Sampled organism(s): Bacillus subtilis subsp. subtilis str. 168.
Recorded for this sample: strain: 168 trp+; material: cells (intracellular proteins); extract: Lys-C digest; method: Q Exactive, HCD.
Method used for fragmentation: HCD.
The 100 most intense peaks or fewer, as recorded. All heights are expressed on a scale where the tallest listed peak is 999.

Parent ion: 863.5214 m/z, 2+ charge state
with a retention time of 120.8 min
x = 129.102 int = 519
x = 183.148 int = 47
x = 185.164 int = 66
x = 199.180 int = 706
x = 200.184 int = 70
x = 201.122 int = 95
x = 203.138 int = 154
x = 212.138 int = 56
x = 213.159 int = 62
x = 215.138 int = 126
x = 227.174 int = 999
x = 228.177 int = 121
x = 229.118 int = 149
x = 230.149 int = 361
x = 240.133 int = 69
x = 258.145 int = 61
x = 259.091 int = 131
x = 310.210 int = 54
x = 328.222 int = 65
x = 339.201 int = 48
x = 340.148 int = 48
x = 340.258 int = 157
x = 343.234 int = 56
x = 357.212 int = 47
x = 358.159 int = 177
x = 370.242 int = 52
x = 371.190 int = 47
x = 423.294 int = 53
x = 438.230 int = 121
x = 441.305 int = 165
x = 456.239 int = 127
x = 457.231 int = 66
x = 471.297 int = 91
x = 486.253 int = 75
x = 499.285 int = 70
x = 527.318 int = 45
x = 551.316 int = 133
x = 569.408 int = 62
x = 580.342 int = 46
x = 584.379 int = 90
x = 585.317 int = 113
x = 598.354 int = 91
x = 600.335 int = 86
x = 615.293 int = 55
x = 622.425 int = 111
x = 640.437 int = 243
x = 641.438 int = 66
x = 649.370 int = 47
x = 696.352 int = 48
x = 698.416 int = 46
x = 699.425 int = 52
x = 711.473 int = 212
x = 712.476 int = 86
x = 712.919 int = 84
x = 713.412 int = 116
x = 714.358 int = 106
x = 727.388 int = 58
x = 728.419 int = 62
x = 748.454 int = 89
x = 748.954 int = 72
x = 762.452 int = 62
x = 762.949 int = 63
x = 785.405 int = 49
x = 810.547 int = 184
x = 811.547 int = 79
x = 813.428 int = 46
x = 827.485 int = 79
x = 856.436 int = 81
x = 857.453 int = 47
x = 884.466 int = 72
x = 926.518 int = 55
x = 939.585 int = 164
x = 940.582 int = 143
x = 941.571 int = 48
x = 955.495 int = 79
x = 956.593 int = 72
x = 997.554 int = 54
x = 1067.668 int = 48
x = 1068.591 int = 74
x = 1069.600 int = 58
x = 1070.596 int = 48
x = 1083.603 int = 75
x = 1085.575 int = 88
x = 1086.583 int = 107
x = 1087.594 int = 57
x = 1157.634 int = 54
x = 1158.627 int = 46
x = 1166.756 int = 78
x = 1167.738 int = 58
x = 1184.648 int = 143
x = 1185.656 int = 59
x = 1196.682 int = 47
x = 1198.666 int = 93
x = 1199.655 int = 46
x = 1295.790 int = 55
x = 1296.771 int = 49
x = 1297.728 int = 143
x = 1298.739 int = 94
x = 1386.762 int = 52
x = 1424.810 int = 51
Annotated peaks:
mz,ion
203.138,y2
1157.634,y11
1386.762,y13
227.174,b2
340.258,b3
441.305,b4
640.437,b6
711.473,b7
810.547,b8
939.585,b9
1067.668,b10
1166.756,b11
1295.790,b12
712.919,b13++
762.452,b14++
997.554,y9-H2O
499.285,y9-H2O++
1068.591,y10-H2O
423.294,b4-H2O
622.425,b6-H2O
199.180,a2
185.164,int(VL-CO)
201.122,int(VE-CO)
212.138,int(TK-H2O)
213.159,int(VL)
215.138,int(IT)
229.118,int(VE)
230.149,int(TK)
240.133,int(EK-H2O)
258.145,int(EK)
259.091,int(EE)
310.210,int(LIT-H2O)
328.222,int(LIT)
339.201,int(VEK-H2O)
340.148,int(VEE-H2O)
343.234,int(ITK)
357.212,int(VEK)
358.159,int(VEE)
370.242,int(KAAV)
371.190,int(AAVE)
457.231,int(VEEV)
486.253,int(EKVE)
200.184,a2 isotope
228.177,b2 isotope
641.438,b6 isotope
712.476,b7 isotope
762.949,b14++ isotope
811.547,b8 isotope
940.582,b9 isotope
1069.600,y10-H2O isotope
1070.596,y10-H2O 2nd isotope
1158.627,y11 isotope
Top hit: LLITKAAVEKVEEVLA
Match confidence: high
Monoisotopic mass: 1725.0288 Da
Error: -0.3 ppm
Bond coverage: 13 of 15
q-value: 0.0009
From protein: Large ribosomal subunit protein uL4 (rplD, P42921)
Protein positions: 192-207
Neutral mass: 1725.028 Da
Residues the ladder does not order: L15-A16